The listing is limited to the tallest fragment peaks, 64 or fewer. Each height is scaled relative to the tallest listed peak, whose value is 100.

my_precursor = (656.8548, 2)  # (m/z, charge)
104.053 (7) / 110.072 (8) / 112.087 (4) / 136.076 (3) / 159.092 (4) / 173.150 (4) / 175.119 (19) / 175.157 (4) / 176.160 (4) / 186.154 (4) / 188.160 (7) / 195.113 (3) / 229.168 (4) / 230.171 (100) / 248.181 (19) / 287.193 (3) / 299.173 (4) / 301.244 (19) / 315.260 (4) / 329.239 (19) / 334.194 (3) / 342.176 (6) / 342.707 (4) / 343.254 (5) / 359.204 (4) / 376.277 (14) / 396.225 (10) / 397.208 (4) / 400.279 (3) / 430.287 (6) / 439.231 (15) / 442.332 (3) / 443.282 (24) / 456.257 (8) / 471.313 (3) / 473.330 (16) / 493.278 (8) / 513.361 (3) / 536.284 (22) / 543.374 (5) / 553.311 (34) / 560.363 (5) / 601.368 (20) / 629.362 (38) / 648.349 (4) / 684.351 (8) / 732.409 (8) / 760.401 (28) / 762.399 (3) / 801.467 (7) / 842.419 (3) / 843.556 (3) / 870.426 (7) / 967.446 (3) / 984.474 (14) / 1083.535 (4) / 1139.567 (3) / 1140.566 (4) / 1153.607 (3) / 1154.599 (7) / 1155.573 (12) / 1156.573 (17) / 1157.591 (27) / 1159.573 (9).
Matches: {"[TMT6plex]-VNWMPPPSR": "99%"}
Precursor mass error: -0.8 ppm
Measured neutral mass: 1311.695 Da
Peak annotations: 104.053 imm M | 112.087 imm R-NH3 | 159.092 imm W | 175.119 y_1 | 195.113 internal PP | 230.171 intact tag | 301.244 a_1 | 329.239 b_1 | 342.176 y_3-NH3 | 359.204 y_3 | 439.231 y_4-NH3 | 443.282 b_2 | 456.257 y_4 | 536.284 y_5-NH3 | 553.311 y_5 | 601.368 a_3 | 629.362 b_3 | 648.349 parent-NH3²⁺ | 684.351 y_6 | 732.409 a_4 | 760.401 b_4 | 870.426 y_7 | 967.446 y_8-NH3 | 984.474 y_8

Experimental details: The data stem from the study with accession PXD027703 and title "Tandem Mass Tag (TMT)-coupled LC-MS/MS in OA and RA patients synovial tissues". Organism of origin: Homo sapiens. Sample conditions: run type: fraction series; material: synovial tissue; mixed groups: rheumatoid arthritis pools and osteoarthritis pools; extract: high pH reversed-phase peptide fraction. Protein digestion was performed with trypsin. The mass spectrometer used was Q Exactive, with HCD as the fragmentation method.